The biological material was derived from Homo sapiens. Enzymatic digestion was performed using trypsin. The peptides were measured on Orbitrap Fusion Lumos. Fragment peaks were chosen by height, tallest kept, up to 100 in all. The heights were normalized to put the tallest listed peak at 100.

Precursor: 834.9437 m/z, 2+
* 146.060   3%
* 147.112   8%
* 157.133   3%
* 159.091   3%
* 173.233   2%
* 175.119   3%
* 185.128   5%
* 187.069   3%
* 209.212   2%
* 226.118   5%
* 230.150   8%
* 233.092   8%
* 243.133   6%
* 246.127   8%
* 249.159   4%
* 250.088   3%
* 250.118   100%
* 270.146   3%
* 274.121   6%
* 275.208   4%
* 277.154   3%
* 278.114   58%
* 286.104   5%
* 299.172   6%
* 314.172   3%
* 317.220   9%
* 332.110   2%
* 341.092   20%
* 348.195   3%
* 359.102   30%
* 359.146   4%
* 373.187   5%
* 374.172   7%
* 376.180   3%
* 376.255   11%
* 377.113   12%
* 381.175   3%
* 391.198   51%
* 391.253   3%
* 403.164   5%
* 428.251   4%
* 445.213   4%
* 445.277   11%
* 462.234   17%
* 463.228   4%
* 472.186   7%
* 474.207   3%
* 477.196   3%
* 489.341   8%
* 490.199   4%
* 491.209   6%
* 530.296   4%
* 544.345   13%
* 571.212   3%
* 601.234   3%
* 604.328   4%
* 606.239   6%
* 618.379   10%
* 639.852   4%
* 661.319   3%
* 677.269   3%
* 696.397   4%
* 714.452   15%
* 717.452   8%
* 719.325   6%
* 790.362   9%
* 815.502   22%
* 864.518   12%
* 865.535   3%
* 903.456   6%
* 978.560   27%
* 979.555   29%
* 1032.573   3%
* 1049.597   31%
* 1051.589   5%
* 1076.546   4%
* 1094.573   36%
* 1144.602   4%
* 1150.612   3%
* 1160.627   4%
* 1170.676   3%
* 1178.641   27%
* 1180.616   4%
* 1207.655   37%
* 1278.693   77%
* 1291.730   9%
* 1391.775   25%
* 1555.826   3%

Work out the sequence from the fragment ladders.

For precursor m/z 834.9437 and charge 2+: neutral mass 1667.873 Da.

y series, reading in from the C-terminus, initial value water plus a proton (19.018):
y1 147.112: +128.094 = K
y2 275.208: +128.096 = K
y3 376.255: +101.047 = T
y4 489.341: +113.086 = L/I
y5 618.379: +129.038 = E
y6 717.452: +99.073 = V
y7 864.518: +147.066 = F
y8 979.555: +115.037 = D
y9 1094.573: +115.018 = D
y10 1207.655: +113.082 = L/I
y11 1278.693: +71.038 = A
y12 1391.775: +113.082 = L/I
Remaining mass between the last y ion and MH+: 277.11 = perhaps N + Y (order unknown)

From a start of one proton (1.007), the b ions read from the N-terminal end:
b2 278.114: +277.107 = perhaps N + Y (order unknown)
b3 391.198: +113.084 = L/I
b4 462.234: +71.036 = A

So far the sequence reads (277.107 Da)LALDDFVELTKK, with masses in place of the unread parts. Read L as L or I.

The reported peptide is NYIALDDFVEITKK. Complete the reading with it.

277.107 = NY (calculated 277.106)
Calculated mass 1667.877 Da; observed 1667.873 Da.

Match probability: 99%
Annotation:
147.112: y(1)
157.133: int IA-CO
185.128: int IA
230.150: int TK
243.133: int EI
249.159: int YI-CO
250.118: a(2)
275.208: y(2)
277.154: int YI
278.114: b(2)
373.187: b(3)-H2O
374.172: b(3)-NH3
376.255: y(3)
391.198: b(3)
445.213: b(4)-NH3
462.234: b(4)
477.196: int DDFV
489.341: y(4)
604.328: y(10)++
618.379: y(5)
639.852: y(11)++
696.397: y(12)++
717.452: y(6)
864.518: y(7)
979.555: y(8)
1094.573: y(9)
1207.655: y(10)
1278.693: y(11)
1391.775: y(12)
Likely also present: ESC[Carbamidomethyl]LEAYTGIVQGLK (2+, m/z 834.42): y(3) 317.220, b(3) 377.113, y(4) 445.277, b(4) 490.199, y(5) 544.345, y(7) 714.452, y(8) 815.502, y(9) 978.560, y(10) 1049.597, y(11) 1178.641, y(12) 1291.730